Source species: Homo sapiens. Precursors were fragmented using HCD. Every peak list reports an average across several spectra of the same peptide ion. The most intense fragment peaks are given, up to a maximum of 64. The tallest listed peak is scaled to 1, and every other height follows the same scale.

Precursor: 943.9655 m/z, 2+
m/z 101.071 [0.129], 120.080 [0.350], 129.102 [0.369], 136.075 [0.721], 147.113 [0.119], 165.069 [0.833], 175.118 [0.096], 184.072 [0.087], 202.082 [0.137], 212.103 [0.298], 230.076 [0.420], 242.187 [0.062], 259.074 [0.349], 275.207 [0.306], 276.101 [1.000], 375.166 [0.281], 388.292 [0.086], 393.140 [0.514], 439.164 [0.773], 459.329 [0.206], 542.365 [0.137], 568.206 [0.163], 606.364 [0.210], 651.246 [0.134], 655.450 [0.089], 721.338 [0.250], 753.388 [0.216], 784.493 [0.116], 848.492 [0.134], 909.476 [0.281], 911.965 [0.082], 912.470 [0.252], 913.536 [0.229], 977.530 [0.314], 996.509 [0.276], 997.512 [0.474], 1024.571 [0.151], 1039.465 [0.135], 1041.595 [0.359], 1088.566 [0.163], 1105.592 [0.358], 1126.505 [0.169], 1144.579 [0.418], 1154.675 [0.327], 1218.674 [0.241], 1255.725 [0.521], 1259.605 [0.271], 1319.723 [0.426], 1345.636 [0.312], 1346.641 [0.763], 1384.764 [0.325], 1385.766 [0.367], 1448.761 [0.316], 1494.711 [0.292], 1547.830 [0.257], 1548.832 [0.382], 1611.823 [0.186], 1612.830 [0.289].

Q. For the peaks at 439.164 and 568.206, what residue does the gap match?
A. The distance between the peaks is 129.042, which fits the residue mass of glutamate (E), 129.043.

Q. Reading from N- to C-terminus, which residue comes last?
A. K, that is, lysine.

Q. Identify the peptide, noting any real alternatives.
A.
#1 M[+15.9949]QYETLQEELM[+15.9949]ALKK	99%

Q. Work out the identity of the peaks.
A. 276.101 (b2); 439.164 (b3); 136.075 (Imm-Y); 1255.725 (y11-CH4SO); 1319.723 (y11); 1548.832 (y13-CH4SO iso1); 129.102 (y1-H2O); 1385.766 (y12-CH4SO iso1); 1041.595 (y9-CH4SO); 1105.592 (y9); 259.074 (b2-NH3); 1154.675 (y10-CH4SO); 1384.764 (y12-CH4SO); 1448.761 (y12); 977.530 (y8); 275.207 (y2); 212.103 (b2-CH4SO); 1612.830 (y13 iso1); 375.166 (b3-CH4SO); 1547.830 (y13-CH4SO); 1218.674 (y10); 913.536 (y8-CH4SO); 606.364 (y5); 459.329 (y4); 1611.823 (y13); 568.206 (b4); 1088.566 (y9-NH3); 542.365 (y5-CH4SO); 651.246 (b5-H2O); 848.492 (y7); 101.071 (Imm-Q); 147.113 (y1); 784.493 (y7-CH4SO); 655.450 (y6-CH4SO); 388.292 (y3); 911.965 (precursor-CH4SO 2+)